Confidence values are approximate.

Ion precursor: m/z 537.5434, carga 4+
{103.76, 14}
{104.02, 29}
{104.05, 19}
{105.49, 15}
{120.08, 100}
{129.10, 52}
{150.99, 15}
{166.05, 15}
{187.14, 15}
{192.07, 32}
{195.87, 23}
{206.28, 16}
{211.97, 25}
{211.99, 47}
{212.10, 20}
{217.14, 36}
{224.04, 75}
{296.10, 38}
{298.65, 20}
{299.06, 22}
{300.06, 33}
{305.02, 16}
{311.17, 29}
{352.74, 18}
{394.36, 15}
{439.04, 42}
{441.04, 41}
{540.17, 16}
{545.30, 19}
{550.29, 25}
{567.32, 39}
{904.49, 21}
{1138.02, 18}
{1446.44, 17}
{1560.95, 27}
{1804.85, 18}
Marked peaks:
104.05,immonium M
120.08,b2-H2O^2+
129.10,y1-H2O
311.17,int PNV
550.29,b5-NH3
567.32,b5
904.49,y8
Putative peptide: KQPNVIMLTAFGQEDVTKK (prob. 0.60)

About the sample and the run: Source species: Bacillus subtilis subsp. subtilis str. 168. Experimental condition: strain: 168. Cleaved with trypsin. The instrument used was Q Exactive.